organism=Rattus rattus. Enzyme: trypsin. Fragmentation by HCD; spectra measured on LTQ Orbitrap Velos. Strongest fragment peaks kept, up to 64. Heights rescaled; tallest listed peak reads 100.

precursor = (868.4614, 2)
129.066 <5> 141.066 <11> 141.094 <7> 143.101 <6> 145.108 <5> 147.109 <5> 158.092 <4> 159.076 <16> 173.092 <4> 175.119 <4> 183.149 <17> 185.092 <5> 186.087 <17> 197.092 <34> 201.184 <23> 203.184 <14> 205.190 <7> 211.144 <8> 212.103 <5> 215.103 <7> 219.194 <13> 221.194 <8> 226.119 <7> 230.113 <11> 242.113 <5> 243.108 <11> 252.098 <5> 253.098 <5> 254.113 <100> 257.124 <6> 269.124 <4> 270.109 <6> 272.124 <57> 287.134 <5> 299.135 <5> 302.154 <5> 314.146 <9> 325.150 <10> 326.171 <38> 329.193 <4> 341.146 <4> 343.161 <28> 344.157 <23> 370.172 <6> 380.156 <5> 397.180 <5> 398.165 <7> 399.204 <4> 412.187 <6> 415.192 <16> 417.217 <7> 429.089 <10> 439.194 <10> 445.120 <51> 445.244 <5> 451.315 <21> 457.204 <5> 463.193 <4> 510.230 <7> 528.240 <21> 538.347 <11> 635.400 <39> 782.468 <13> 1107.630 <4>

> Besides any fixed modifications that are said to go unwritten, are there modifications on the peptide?
Yes, this peptide carries acetylation on the N-terminus and an iTRAQ 8-plex tag on K14.

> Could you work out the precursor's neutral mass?
1734.908 Da, found by subtracting 1.00728 from the m/z and multiplying the difference by 2.

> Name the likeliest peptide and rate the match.
  (+42.01)-ATGANATPLDFPSK(+304.21), probability 99%

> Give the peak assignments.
{"internal GA": 129.066, "internal TG-18": 141.066, "internal AN-28": 158.092, "internal TG": 159.076, "internal AT": 173.092, "internal PL-28": 183.149, "internal PS": 185.092, "internal AN": 186.087, "b_2-18": 197.092, "internal PL": 211.144, "internal TGA-18": 212.103, "b_2": 215.103, "internal TGA": 230.113, "internal GAN": 243.108, "b_3-18": 254.113, "internal ANA": 257.124, "internal NAT-18": 269.124, "b_3": 272.124, "internal NAT": 287.134, "internal GANA": 314.146, "b_4-18": 325.150, "internal PLD": 326.171, "b_4": 343.161, "internal TGAN": 344.157, "b_5-18": 439.194, "y_1": 451.315, "b_5": 457.204, "b_6-18": 510.230, "b_6": 528.240, "y_2": 538.347, "y_3": 635.400, "y_4": 782.468, "y_7": 1107.630}

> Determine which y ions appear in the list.
y1, y2, y3, y4 and y7.

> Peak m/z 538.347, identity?
The signal at m/z 538.347 is annotated y_2: the last 2 residues (SK), charge 1+.